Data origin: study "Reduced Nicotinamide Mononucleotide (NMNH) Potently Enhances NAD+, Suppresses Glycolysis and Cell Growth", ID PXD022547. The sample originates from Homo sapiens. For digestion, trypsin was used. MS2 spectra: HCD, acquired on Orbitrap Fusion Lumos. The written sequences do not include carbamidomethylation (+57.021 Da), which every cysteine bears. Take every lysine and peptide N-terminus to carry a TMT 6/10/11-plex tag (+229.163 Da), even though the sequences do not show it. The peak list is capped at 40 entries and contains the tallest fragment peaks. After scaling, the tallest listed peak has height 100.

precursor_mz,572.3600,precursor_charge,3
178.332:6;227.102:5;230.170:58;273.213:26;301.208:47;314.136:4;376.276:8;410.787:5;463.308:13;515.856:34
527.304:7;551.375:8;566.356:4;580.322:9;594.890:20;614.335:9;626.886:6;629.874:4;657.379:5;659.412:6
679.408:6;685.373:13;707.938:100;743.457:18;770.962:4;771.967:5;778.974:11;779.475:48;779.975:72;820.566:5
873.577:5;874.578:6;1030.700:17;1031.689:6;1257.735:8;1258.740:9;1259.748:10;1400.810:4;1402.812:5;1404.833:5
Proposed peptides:
#1 APESAPLKSK - confident
Chemical formula: C69[13C]12H138N15[15N]3O21 | Theoretical neutral mass: 1714.0598 Da | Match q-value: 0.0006 | Specificity: one end was not made by the enzyme
Fragment ions: 227.10 -> int PE, 230.17 -> tag ion, 273.21 -> a1, 301.21 -> b1, 314.14 -> int PES, 376.28 -> y1, 410.79 -> y3 2+, 463.31 -> y2, 515.86 -> y5 2+, 527.30 -> b3, 551.38 -> y6 2+, 566.36 -> prec-H2O 3+, 594.89 -> y7 2+, 614.34 -> b4, 626.89 -> b8 2+, 657.38 -> a5, 659.41 -> y8 2+, 685.37 -> b5, 707.94 -> y9 2+, 820.57 -> y3, 1030.70 -> y5